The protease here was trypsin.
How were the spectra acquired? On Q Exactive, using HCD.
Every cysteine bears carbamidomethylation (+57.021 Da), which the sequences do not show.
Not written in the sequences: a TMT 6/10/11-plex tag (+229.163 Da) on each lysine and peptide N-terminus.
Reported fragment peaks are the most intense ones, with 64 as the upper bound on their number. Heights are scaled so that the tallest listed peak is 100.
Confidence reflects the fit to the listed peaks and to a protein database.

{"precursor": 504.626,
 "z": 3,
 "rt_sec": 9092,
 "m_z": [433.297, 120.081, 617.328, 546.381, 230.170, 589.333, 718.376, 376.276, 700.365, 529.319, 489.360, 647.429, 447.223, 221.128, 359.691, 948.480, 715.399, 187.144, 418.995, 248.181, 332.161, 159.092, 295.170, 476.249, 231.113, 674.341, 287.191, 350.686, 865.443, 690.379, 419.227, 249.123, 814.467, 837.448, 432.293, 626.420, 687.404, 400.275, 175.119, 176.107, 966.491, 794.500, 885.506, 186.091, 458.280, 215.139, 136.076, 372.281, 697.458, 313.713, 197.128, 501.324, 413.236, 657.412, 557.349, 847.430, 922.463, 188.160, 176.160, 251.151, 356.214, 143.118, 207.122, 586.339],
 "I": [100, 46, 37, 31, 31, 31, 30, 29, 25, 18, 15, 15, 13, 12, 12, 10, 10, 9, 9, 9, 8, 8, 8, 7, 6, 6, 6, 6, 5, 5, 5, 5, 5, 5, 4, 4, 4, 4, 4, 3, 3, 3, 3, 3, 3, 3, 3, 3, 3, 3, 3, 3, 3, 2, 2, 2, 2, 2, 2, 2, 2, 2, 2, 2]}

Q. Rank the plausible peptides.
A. GCGITFTLGK
Match confidence: confident, 99%

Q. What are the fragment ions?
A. 120.081 is immonium F, 187.144 is internal IT-CO, 197.128 is internal IT-H2O, 215.139 is internal IT, 221.128 is internal TF-CO, 230.170 is intact tag, 231.113 is internal TF-H2O, 249.123 is internal TF, 287.191 is b1+, 376.276 is y1+, 419.227 is a2+, 433.297 is y2+, 447.223 is b2+, 476.249 is a3+, 546.381 is y3+, 589.333 is a4+, 617.328 is b4+, 647.429 is y4+, 690.379 is a5+, 700.365 is b5-H2O+, 718.376 is b5+, 794.500 is y5+, 837.448 is a6+, 847.430 is b6-H2O+, 865.443 is b6+, 948.480 is b7-H2O+, 966.491 is b7+